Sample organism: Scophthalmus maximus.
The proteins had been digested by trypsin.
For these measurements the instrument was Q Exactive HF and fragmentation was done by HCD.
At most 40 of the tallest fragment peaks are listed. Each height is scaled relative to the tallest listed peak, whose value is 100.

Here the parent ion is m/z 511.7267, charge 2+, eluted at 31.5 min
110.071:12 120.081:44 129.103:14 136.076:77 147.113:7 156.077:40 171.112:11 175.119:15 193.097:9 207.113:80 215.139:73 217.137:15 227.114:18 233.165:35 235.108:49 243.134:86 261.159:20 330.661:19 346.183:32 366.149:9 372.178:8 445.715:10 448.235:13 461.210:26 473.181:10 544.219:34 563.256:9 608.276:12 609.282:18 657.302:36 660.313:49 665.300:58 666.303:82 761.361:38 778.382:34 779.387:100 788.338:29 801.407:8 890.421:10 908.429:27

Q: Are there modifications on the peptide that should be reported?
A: Nope.

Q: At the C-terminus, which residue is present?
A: Histidine (H).

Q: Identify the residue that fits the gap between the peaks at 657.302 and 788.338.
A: A gap of 131.036 fits methionine (M), residue mass 131.040.

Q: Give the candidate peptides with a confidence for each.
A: AYMLADMAH
Confidence in the match: almost certain, 99%

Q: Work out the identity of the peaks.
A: imm(H) = 110.071 | imm(Y) = 136.076 | y1 = 156.077 | a2 = 207.113 | y2 = 227.114 | b2 = 235.108 | b3 = 366.149 | y4 = 473.181 | y5 = 544.219 | y6 = 657.302 | b6 = 665.300 | y7 = 788.338

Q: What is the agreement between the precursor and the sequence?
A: +2.7 ppm, based on a calculated m/z of 511.7253.

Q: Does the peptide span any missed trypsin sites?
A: No, none.

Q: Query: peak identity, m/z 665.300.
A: The identity of the m/z 665.300 peak is b6: the first 6 residues (AYMLAD), charge 1+.

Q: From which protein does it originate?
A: Serine hydroxymethyltransferase (F2P81_012274, A0A6A4SH83), residues 696 to 704; the same sequence is also encoded elsewhere (other genes: 2).